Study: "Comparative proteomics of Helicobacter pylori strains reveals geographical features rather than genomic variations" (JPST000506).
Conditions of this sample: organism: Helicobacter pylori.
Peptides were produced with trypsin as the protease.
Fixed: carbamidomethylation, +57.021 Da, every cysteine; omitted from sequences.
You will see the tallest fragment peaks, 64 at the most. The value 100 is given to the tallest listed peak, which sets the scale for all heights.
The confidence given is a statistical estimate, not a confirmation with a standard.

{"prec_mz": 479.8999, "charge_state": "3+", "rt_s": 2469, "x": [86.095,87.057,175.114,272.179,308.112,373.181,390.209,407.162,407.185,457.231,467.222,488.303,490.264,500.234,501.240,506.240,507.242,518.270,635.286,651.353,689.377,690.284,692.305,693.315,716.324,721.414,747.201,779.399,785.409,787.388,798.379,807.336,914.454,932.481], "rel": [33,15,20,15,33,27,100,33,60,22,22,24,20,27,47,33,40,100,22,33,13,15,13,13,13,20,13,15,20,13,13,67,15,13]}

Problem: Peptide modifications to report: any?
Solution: None to report.

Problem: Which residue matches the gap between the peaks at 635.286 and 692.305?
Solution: With a residue mass of 57.021, glycine (G) matches the gap of 57.019.

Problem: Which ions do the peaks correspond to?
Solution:
390.209,y3
518.270,y4
308.112,b2
506.240,b4
635.286,b5
692.305,b6
807.336,b7
373.181,y3-NH3
501.240,y4-NH3
86.095,imm L/I
87.057,imm N

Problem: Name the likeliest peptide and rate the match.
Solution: FCVVEGDLQTNR
Confidence: 0.99

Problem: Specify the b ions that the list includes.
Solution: b2, b4, b5, b6 and b7.

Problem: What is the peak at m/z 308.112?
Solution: Ion: b2. m/z: 308.112. Corresponds to the first 2 residues (FC), charge 1+.

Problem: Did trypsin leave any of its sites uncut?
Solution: Missed cleavages: none.